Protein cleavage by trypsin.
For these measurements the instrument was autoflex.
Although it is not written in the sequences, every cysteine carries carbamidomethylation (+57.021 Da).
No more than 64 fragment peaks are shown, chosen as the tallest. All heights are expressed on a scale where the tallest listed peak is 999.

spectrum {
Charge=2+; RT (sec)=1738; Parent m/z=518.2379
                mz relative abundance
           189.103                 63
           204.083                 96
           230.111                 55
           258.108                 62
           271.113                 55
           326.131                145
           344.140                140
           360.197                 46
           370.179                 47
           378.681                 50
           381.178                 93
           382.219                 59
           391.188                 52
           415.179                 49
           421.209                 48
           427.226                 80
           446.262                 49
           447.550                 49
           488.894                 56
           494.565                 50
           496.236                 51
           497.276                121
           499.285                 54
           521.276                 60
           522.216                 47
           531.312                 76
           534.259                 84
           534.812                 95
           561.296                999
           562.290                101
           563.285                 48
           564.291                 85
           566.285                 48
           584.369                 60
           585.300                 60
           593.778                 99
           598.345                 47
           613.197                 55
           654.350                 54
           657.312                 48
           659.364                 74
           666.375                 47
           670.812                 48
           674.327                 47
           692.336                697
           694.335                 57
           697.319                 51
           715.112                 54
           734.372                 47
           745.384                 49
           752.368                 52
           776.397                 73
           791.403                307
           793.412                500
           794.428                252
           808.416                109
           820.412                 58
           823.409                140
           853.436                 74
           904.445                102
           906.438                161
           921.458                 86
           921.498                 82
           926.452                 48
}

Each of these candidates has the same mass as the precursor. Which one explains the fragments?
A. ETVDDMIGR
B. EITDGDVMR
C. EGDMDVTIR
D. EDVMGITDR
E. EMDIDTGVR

It's D: EDVMGITDR. b and y ion matches: 1 for A, 1 for B, 2 for C, 6 for D and 1 for E.

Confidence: almost certain, 99%
Annotated peaks: y5 (561.296), y6 (692.336), y7 (791.403), y8 (906.438), b3-H2O (326.131), b3 (344.140), y3 (391.188), y6-H2O (674.327)